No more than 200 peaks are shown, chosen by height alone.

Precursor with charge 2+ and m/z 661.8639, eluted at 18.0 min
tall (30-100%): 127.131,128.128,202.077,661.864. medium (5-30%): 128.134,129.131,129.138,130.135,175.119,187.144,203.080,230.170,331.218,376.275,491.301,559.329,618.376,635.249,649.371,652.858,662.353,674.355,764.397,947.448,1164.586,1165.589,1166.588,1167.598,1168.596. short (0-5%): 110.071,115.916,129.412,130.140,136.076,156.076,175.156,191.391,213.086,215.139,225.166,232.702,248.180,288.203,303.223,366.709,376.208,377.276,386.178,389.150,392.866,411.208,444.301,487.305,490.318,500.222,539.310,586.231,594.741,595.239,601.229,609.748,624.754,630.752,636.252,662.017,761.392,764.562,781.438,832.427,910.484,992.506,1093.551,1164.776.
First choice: [TMT6plex]-TLDDSAN[Deamidated]K[TMT6plex] (confidence 99%)
Mods: a TMT 6/10/11-plex tag on the N-terminus, deamidation on N7 and a TMT 6/10/11-plex tag on K8
Calculated monoisotopic mass: 1321.7131 Da
Intensity explained: 58%
Precursor neutral mass: 1321.713 Da
Order not shown by the fragments: none
Identified fragments: tag reporter = 127.131, tag reporter = 128.128, tag reporter = 128.134, tag reporter = 129.131, tag reporter = 129.138, tag reporter = 130.135, tag reporter = 130.140, cleaved tag = 230.170, a1 = 303.223, b1 = 331.218, y1 = 376.275, y1 iso1 = 377.276, b2 = 444.301, y2 = 491.301, b3 = 559.329, y4 = 649.371, prec-H2O(2+) = 652.858, prec(2+) = 661.864, b4 = 674.355, b5 = 761.392, y5 = 764.397, b6 = 832.427, b7 = 947.448, y7 = 992.506

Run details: Material from Chryseobacterium sp. P567 was analysed. Digestion protease: trypsin. Fragment spectra were generated by HCD and measured on Orbitrap Exploris 480.